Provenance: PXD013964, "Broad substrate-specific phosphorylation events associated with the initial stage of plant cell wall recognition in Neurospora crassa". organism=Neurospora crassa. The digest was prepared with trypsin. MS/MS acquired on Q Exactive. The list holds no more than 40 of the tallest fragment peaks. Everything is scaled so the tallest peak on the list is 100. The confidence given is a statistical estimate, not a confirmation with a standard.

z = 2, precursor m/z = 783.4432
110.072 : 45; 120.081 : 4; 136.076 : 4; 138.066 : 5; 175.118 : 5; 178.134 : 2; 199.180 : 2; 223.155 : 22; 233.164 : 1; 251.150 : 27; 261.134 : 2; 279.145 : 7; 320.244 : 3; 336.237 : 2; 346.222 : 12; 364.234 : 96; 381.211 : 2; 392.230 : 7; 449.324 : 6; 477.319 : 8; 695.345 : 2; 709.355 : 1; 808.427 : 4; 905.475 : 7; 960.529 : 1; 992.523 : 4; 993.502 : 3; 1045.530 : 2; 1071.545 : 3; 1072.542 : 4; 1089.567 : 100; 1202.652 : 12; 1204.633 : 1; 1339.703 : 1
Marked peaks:
110.072 imm H
136.076 imm Y
175.118 y1+
199.180 a2+
223.155 LH-CO internal
251.150 LH internal
336.237 a3+
346.222 b3-H2O+
364.234 b3+
381.211 PSPV internal
449.324 a4+
477.319 b4+
709.355 y6+
808.427 y7+
905.475 y8+
992.523 y9+
1071.545 y10-H2O+
1072.542 y10-NH3+
1089.567 y10+
1202.652 y11+
1339.703 y12+
Top candidate: ILHLPSPVTAQAYR [0.99]
Elemental formula: C72H116N20O19; Theoretical neutral mass: 1564.8726 Da; Bonds covered: 8 of 13; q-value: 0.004; Source protein: Elongation factor 2 (cot-3, Q96X45); Position in protein: 340-353; Measured neutral mass: 1564.872 Da; Stretches of unproven order: T9-Y13